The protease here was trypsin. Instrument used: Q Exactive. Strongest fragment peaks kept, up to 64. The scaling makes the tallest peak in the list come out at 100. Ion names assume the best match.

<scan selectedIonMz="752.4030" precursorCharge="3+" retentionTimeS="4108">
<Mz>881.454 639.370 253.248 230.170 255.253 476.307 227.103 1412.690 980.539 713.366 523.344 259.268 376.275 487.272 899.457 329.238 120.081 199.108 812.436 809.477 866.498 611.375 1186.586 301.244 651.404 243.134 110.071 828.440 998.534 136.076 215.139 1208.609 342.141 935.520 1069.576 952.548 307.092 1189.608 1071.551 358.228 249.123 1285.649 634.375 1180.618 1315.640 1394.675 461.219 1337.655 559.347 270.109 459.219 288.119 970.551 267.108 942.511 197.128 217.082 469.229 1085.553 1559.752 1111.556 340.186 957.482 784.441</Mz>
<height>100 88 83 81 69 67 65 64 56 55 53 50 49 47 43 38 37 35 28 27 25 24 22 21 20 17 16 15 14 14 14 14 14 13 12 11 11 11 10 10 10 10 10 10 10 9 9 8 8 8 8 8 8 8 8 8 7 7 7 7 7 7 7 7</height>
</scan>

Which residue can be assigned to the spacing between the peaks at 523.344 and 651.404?
The gap amounts to 128.060; the matching residue is glutamine (Q) at residue mass 128.059.

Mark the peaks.
376.275: y(1) | 523.344: y(2) | 651.404: y(3) | 970.551: y(6) | 358.228: b(1) | 487.272: b(2) | 713.366: b(4) | 812.436: b(5) | 998.534: b(7) | 1069.576: b(8) | 1285.649: b(10) | 634.375: y(3)-NH3 | 952.548: y(6)-H2O | 881.454: b(6)-H2O | 784.441: a(5) | 270.109: int ATD-H2O | 288.119: int ATD | 120.081: Imm-F | 230.170: cleaved tag

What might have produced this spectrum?
(+229.16)-QEPEVSVATDAFTQFK(+229.16)
Confidence: 99%

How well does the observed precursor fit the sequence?
The computed m/z is 752.4035; the error is therefore -0.7 ppm.